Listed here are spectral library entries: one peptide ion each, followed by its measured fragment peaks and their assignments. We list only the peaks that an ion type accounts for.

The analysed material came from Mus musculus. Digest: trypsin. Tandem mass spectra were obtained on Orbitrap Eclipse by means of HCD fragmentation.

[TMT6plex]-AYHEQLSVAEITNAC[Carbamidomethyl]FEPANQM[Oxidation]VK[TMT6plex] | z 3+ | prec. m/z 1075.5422
110.071 115 immonium H
120.081 142 immonium F
136.076 79 immonium Y
201.087 63 int AE
215.139 80 int IT
216.098 65 int TN
230.170 999 cleaved tag
273.212 130 a(1)
283.140 71 int PAN
287.135 84 int TNA
301.168 81 b(3)++
301.207 102 b(1)
365.690 175 b(4)++
376.276 698 y(1)
429.719 655 b(5)++
436.275 63 a(2)
464.270 250 b(2)
475.344 285 y(2)
486.261 317 b(6)++
520.771 622 b(7)-H2O++
529.777 285 b(7)++
558.381 188 y(3)-CH4SO
570.306 249 b(8)-H2O++
573.335 100 a(3)
579.312 82 b(8)++
601.329 270 b(3)
614.829 211 b(9)++
679.350 195 b(10)++
686.439 87 y(4)-CH4SO
702.377 82 a(4)
730.371 349 b(4)
800.482 99 y(5)-CH4SO
858.429 291 b(5)
968.571 442 y(7)-CH4SO
971.515 158 b(6)
1032.568 123 y(7)
1040.535 132 b(7)-H2O
1058.545 153 b(7)
1139.599 89 b(8)-H2O
1157.616 82 b(8)
1228.648 121 b(9)
1357.690 119 b(10)
Est. probability: 0.99